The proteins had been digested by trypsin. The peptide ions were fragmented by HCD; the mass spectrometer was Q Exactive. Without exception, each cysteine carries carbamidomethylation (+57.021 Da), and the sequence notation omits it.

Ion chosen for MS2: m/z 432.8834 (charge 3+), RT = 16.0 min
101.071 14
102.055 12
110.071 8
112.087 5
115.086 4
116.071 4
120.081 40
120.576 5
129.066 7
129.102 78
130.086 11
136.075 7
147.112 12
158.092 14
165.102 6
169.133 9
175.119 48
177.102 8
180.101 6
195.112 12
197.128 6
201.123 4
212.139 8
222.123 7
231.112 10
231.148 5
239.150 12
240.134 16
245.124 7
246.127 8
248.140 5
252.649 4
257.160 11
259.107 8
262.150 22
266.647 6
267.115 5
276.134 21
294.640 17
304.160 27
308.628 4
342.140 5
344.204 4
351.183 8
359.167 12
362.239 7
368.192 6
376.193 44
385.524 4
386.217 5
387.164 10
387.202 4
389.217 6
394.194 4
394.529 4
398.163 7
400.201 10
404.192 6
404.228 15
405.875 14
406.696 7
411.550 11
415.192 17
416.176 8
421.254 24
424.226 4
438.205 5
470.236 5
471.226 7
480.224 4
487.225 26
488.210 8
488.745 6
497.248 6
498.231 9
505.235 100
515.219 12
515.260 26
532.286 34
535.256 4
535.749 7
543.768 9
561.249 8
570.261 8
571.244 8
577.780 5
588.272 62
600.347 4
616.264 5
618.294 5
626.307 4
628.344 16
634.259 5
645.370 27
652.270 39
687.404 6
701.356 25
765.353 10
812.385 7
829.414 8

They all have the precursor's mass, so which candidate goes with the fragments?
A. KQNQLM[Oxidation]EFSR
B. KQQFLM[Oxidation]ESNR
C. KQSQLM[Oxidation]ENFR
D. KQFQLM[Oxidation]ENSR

Final answer: D, KQFQLM[Oxidation]ENSR.

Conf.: 0.99
Fragment assignments:
175.119,y(1)
262.150,y(2)
376.193,y(3)
505.235,y(4)
652.270,y(5)
765.353,y(6)
257.160,b(2)
404.228,b(3)
532.286,b(4)
266.647,b(4)^2+
645.370,b(5)
158.092,y(1)-NH3
245.124,y(2)-NH3
359.167,y(3)-NH3
487.225,y(4)-H2O
488.210,y(4)-NH3
588.272,y(5)-CH4SO
634.259,y(5)-H2O
701.356,y(6)-CH4SO
829.414,y(7)-CH4SO
438.205,y(7)-H2O^2+
239.150,b(2)-H2O
240.134,b(2)-NH3
120.081,b(2)-H2O^2+
386.217,b(3)-H2O
387.202,b(3)-NH3
515.260,b(4)-NH3
628.344,b(5)-NH3
411.550,prec-CH4SO^3+
248.140,QF-CO internal
276.134,QF internal
389.217,FQL internal
404.192,QFQ internal
101.071,imm. Q
102.055,imm. E
112.087,imm. R-NH3